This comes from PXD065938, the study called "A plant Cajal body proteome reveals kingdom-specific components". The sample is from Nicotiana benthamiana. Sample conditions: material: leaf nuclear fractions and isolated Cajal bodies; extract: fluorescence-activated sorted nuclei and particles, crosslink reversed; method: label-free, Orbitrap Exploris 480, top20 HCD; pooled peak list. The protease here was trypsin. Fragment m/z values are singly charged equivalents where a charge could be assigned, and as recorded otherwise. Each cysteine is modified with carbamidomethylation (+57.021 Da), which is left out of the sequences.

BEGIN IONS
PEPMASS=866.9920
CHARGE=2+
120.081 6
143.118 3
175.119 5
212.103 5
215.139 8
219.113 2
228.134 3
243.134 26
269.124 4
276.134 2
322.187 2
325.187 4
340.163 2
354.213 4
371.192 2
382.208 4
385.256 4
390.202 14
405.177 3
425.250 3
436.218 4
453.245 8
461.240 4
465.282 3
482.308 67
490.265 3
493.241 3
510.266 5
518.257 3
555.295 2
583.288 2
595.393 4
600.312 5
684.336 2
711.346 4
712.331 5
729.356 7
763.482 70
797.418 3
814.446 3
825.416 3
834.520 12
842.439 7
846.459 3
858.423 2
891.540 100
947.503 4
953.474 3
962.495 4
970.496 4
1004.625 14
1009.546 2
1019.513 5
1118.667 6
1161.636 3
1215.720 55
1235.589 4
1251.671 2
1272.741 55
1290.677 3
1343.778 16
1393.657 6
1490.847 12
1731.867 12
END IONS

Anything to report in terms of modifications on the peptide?
No, none to report.

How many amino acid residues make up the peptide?
17 residues in total.

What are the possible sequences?
- IEFAGPNIGAPALPPIR (99%)

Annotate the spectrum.
120.081  Imm-F
175.119  y(1)
212.103  internal PN
215.139  a(2)
219.113  internal FA
228.134  internal NI
243.134  b(2)
269.124  internal GPN
276.134  internal FAG
325.187  internal PNI
340.163  internal AGPN
382.208  internal GPNI
385.256  y(3)
390.202  b(3)
405.177  internal EFAG
453.245  internal PNIGA
461.240  b(4)
465.282  y(4)-NH3
482.308  y(4)
490.265  a(5)
518.257  b(5)
595.393  y(5)
711.346  b(7)-H2O
712.331  b(7)-NH3
729.356  b(7)
763.482  y(7)
814.446  a(8)
825.416  b(8)-NH3
834.520  y(8)
842.439  b(8)
891.540  y(9)
953.474  b(10)-NH3
970.496  b(10)
1004.625  y(10)
1118.667  y(11)
1215.720  y(12)
1251.671  b(13)
1272.741  y(13)
1343.778  y(14)
1490.847  y(15)

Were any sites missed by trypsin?
No.

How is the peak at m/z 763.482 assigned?
m/z 763.482 is labelled y(7), which refers to the last 7 residues (PALPPIR), charge 1+.

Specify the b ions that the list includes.
b2, b3, b4, b5, b7, b8, b10 and b13.

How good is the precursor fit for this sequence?
+1.3 ppm, based on a calculated m/z of 866.9909.